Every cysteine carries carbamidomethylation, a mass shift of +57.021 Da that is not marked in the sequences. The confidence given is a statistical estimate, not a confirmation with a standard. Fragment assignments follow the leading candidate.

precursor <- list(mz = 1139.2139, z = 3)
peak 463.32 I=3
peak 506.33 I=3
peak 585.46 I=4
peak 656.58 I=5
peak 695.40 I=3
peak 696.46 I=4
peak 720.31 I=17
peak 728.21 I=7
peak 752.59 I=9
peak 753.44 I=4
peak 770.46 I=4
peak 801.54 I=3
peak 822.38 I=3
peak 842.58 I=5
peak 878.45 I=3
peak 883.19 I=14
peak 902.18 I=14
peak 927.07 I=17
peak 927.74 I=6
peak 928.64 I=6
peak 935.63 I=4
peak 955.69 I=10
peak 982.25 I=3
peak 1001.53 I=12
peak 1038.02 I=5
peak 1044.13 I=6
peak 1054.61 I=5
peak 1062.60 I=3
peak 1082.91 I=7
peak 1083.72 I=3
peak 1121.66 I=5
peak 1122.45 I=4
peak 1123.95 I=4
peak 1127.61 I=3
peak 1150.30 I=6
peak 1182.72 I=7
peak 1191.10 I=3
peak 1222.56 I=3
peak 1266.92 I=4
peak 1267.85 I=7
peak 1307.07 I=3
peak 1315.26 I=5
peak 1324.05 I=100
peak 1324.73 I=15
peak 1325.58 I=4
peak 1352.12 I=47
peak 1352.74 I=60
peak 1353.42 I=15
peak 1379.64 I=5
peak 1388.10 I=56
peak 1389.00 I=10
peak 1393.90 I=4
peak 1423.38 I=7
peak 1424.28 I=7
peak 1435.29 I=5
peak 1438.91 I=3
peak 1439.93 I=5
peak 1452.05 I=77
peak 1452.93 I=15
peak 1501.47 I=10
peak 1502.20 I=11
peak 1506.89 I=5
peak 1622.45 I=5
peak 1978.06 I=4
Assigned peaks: 585.46: y6, 842.58: y9, 1438.91: y16, 720.31: y16++, 927.07: y20++, 955.69: y21++, 1054.61: y23++, 1324.05: y29++, 1352.12: y30++, 902.18: y30+++, 1388.10: y31++, 1423.38: y32++, 1452.05: y33++, 1501.47: y34++, 1001.53: y34+++, 770.46: b10, 1978.06: b23, 695.40: b9-H2O, 883.19: b11 or y29+++
Candidate: GNDGAVGAAGP[+15.9949]P[+15.9949]GPTGPTGPP[+15.9949]GFP[+15.9949]GAVGAKGEAGPQGAR
Estimated confidence: 55%
Other candidates: GNDGAVGAAGPP[+15.9949]GP[+15.9949]TGPTGPP[+15.9949]GFP[+15.9949]GAVGAKGEAGPQGAR (prob. 15%)
Same sequence; the site is what is uncertain.

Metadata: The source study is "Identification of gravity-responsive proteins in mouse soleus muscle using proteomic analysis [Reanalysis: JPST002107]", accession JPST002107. The sample analysed here came from Mus musculus. Sample conditions: strain: C57BL/6J; material: soleus muscle; treatment: hypergravity. Digestion enzyme: trypsin. The instrument in this experiment was LTQ Orbitrap Elite. The fragment scans are low resolution (about ±0.5 m/z).